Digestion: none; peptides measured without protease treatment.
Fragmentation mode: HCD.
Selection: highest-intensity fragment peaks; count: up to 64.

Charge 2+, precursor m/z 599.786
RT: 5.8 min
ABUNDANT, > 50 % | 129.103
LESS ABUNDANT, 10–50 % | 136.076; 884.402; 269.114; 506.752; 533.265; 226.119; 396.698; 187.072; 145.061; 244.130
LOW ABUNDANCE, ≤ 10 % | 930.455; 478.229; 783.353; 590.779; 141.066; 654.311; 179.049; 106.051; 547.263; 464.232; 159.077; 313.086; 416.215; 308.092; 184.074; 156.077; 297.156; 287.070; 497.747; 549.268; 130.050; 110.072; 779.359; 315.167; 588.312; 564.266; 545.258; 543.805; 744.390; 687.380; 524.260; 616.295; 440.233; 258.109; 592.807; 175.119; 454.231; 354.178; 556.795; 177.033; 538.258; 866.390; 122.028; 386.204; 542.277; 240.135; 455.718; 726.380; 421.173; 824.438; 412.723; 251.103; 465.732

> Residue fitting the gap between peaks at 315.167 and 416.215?
The observed gap, 101.048, agrees with the residue mass of threonine (T), 101.048.

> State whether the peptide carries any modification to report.
Negative.

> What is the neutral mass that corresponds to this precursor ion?
1197.557 Da, calculated as (m/z − 1.00728) × 2.

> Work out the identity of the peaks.
106.05 = y(1) +S, 269.11 = y(2) +Y, 654.31 = y(6), 783.35 = y(7) +E, 884.40 = y(8) +T, 506.75 = y(9)²⁺ +K, 564.27 = y(10)²⁺ +D, 187.07 = b(2) +AD, 315.17 = b(3) +K, 416.22 = b(4) +T, 545.26 = b(5) +E, 744.39 = b(7) +KA, 930.46 = b(9) +GE, 465.73 = b(9)²⁺, 547.26 = b(10)²⁺ +Y, 251.10 = y(2)-H2O, 866.39 = y(8)-H2O, 497.75 = y(9)-H2O²⁺, 297.16 = b(3)-H2O, 726.38 = b(7)-H2O, 538.26 = b(10)-H2O²⁺, 159.08 = a(2), 590.78 = parent-H2O²⁺, 244.13 = int. DK, 258.11 = int. AGE, 386.20 = int. EKAG, 421.17 = int. AGEY, 136.08 = immonium Y

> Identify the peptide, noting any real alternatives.
ADKTEKAGEYS
Posterior probability: 99%

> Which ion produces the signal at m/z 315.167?
m/z: 315.167 | Ion: b(3) | Description: the first 3 residues (ADK), charge 1+